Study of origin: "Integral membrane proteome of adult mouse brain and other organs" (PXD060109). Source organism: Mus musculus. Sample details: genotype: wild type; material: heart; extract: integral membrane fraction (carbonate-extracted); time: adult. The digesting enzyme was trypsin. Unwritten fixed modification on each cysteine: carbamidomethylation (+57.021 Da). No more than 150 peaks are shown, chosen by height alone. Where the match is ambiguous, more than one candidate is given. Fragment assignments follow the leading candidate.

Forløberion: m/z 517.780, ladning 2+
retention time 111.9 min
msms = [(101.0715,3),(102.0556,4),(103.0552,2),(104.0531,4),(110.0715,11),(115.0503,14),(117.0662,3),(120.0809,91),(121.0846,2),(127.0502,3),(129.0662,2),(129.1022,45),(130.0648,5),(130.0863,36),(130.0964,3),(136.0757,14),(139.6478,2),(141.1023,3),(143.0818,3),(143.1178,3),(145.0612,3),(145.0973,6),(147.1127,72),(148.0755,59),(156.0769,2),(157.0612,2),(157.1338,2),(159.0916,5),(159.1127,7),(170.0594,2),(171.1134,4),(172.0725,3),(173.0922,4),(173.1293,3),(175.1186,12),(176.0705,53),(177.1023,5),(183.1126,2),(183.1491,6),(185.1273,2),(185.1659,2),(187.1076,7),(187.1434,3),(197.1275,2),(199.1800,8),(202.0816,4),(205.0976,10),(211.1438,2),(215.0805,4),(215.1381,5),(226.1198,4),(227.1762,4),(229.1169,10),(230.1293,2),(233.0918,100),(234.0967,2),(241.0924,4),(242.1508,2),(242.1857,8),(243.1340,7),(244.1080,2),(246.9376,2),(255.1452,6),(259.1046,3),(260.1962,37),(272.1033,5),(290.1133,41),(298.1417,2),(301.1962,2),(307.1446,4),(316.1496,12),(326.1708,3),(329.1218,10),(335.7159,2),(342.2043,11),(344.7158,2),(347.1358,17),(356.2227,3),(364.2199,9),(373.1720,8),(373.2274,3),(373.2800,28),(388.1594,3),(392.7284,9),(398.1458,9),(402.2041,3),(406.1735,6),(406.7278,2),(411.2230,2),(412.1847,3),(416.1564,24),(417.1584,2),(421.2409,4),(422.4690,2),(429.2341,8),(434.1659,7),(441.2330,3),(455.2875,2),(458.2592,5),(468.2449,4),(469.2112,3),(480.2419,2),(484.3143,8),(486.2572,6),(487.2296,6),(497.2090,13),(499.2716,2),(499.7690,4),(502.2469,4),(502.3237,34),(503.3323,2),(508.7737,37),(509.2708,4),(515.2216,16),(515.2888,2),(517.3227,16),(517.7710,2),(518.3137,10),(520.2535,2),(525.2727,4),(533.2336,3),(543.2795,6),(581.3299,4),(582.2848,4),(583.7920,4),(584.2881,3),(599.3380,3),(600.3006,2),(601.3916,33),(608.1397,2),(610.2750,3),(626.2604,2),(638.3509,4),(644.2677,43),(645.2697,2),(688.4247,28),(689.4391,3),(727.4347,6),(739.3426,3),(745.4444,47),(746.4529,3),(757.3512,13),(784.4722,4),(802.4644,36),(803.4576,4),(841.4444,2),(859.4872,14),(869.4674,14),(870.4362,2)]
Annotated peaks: 147.1127 is y(1) | 260.1962 is y(2) | 373.2800 is y(3) | 502.3237 is y(4) | 601.3916 is y(5) | 301.1962 is y(5)^2 | 688.4247 is y(6) | 344.7158 is y(6)^2 | 745.4444 is y(7) | 373.2274 is y(7)^2 | 802.4644 is y(8) | 859.4872 is y(9) | 176.0705 is b(1) | 233.0918 is b(2) | 290.1133 is b(3) | 347.1358 is b(4) | 434.1659 is b(5) | 533.2336 is b(6) | 129.1022 is y(1)-H2O | 130.0863 is y(1)-NH3 | 242.1857 is y(2)-H2O | 484.3143 is y(4)-H2O | 727.4347 is y(7)-H2O | 364.2199 is y(7)-H2O^2 | 392.7284 is y(8)-H2O^2 | 421.2409 is y(9)-H2O^2 | 215.0805 is b(2)-H2O | 272.1033 is b(3)-H2O | 329.1218 is b(4)-H2O | 416.1564 is b(5)-H2O | 515.2216 is b(6)-H2O | 644.2677 is b(7)-H2O | 757.3512 is b(8)-H2O | 870.4362 is b(9)-H2O | 148.0755 is a(1) | 205.0976 is a(2) | 406.1735 is a(5) | 508.7737 is precursor-H2O^2 | 115.0503 is int. GG | 117.0662 is int. GS-CO | 127.0502 is int. GS-H2O | 145.0612 is int. GS | 159.1127 is int. SV-CO | 172.0725 is int. GGG | 187.1076 is int. SV | 199.1800 is int. LL-CO | 202.0816 is int. GGS | 215.1381 is int. EL-CO | 227.1762 is int. LL | 229.1169 is int. VE | 243.1340 is int. EL | 259.1046 is int. GGGS | 298.1417 is int. SVE-H2O | 316.1496 is int. SVE | 342.2043 is int. VEL | 373.1720 is int. GSVE | 429.2341 is int. SVEL | 455.2875 is int. VELL | 102.0556 is Imm-E | 120.0809 is Imm-F | 121.0846 is Imm-F 13C | 234.0967 is b(2) 13C | 417.1584 is b(5)-H2O 13C | 509.2708 is precursor-H2O^2 13C | 645.2697 is b(7)-H2O 13C | 746.4529 is y(7) 13C
Best candidate: [+27.9949]-FGGGSVELLK
Confidence: 0.90
Close rivals: none close
Matched intensity: 77%
Cleavages seen: 9 of 9
From protein: Trifunctional enzyme subunit alpha, mitochondrial (Hadha, Q8BMS1)
Protein positions: 611-620
Protein's organism: Mus musculus
Order not fixed by the main ion series: none